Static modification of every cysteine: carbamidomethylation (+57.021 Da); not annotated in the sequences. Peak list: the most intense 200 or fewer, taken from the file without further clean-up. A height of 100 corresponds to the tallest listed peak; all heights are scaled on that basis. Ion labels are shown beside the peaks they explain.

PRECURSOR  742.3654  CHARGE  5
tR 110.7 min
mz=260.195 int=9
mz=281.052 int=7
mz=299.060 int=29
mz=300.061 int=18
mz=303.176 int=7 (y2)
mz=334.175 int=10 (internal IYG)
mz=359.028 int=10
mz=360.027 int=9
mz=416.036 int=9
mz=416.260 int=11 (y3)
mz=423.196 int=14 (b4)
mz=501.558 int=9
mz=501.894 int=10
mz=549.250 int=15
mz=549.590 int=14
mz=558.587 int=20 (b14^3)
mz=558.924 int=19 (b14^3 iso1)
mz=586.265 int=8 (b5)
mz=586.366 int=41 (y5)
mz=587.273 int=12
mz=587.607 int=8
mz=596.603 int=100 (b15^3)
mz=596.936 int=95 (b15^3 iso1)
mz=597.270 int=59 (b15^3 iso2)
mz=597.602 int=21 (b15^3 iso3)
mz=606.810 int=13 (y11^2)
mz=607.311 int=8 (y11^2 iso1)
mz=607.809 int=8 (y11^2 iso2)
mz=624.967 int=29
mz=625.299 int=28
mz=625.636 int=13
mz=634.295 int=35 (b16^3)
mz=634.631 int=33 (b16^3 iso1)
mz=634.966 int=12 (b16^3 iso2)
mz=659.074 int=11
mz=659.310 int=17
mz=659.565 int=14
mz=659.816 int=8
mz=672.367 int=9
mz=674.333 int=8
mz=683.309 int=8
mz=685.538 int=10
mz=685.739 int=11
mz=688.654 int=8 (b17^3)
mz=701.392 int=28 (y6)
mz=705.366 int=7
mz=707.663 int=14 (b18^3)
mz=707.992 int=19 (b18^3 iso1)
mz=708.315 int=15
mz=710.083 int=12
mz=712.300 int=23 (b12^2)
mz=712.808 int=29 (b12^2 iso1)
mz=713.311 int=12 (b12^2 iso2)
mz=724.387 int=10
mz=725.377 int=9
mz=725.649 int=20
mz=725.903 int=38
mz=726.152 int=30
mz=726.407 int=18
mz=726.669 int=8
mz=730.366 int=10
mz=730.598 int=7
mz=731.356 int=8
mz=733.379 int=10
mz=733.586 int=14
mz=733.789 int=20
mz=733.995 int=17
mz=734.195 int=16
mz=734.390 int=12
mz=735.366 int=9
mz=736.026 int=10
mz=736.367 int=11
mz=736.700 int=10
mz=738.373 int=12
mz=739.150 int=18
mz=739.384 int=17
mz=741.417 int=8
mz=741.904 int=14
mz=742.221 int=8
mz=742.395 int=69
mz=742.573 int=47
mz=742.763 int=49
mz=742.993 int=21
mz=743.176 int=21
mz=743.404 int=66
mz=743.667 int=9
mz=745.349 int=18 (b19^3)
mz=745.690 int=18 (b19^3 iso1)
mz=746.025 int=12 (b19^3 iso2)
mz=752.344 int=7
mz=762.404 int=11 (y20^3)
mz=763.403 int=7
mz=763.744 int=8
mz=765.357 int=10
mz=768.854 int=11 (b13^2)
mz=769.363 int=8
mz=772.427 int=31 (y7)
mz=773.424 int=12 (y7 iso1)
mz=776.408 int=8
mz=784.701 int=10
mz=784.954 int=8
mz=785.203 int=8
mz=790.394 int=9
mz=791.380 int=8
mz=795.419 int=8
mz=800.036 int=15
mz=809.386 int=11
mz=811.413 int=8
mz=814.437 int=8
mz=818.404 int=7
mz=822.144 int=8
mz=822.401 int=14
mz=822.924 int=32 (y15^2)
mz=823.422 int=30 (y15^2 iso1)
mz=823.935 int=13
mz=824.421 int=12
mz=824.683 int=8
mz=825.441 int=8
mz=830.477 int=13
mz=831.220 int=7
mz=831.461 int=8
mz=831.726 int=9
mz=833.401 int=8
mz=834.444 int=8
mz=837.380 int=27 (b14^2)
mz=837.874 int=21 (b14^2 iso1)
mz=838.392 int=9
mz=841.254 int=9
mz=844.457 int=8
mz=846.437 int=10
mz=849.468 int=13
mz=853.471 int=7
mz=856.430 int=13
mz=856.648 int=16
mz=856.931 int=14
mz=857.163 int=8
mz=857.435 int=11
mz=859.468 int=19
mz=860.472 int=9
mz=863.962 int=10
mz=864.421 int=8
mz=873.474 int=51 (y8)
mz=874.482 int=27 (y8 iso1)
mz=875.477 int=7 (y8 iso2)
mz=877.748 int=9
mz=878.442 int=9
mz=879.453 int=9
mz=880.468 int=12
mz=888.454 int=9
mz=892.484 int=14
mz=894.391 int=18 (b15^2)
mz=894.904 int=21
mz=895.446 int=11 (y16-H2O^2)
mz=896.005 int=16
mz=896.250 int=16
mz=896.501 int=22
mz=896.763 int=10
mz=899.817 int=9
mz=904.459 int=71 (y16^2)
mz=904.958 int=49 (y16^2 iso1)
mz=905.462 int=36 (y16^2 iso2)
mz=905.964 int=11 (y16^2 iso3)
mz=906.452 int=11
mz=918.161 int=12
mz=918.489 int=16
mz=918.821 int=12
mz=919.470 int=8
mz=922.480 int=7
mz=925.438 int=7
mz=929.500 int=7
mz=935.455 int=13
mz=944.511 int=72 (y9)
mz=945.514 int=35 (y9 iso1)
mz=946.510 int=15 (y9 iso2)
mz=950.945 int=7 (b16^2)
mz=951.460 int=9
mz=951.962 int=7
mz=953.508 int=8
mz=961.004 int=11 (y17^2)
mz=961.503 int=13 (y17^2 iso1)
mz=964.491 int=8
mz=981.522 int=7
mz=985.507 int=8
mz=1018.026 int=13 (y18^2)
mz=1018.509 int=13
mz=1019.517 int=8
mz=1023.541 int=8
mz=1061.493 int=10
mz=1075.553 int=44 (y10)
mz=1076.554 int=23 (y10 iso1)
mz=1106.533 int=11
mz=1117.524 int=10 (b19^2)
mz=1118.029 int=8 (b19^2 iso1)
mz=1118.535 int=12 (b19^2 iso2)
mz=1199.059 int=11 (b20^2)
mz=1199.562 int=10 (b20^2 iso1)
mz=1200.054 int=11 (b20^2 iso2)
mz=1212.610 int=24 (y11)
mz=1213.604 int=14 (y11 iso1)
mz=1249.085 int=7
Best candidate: DAVHYGGWEHRDIHNIYGLYVHMATADGLIQR (prob. 99%)
Modifications: none
Precursor mass error: +1.5 ppm
Bonds covered: 20 of 31
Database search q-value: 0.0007
Source protein: Neutral alpha-glucosidase AB (Ganab, Q8BHN3)
Measured neutral mass: 3706.791 Da
Order not fixed by the main ion series: D1-H4, G6-D12, G28-L29, Q31-R32

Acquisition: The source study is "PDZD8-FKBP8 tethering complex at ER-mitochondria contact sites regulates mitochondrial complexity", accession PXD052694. The sample comes from Mus musculus. Protease for the digest: trypsin. Acquired on Q Exactive.